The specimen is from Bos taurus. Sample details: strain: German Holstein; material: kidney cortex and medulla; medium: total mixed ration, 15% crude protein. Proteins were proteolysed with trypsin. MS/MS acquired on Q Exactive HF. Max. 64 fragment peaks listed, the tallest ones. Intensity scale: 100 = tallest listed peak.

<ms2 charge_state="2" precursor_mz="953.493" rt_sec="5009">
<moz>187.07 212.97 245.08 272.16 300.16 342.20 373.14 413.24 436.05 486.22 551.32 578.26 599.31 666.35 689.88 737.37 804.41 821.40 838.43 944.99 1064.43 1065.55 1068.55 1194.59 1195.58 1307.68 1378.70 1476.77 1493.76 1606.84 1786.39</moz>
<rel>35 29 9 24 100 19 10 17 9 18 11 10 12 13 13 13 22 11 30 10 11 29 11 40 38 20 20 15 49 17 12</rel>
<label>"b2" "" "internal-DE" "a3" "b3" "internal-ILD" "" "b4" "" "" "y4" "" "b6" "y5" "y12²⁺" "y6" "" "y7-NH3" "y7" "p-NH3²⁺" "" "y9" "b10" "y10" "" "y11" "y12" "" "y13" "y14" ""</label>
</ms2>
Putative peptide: DAILDALENLTADEFKK (very high)
Theoretical neutral mass: 1904.9731 Da; Backbone bonds with an ion: 11 of 16; Protein match: Apoptosis-associated speck-like protein containing a CARD (PYCARD, F1MQF6); Order taken from the database: D1-A2, N9-L10, E14-K17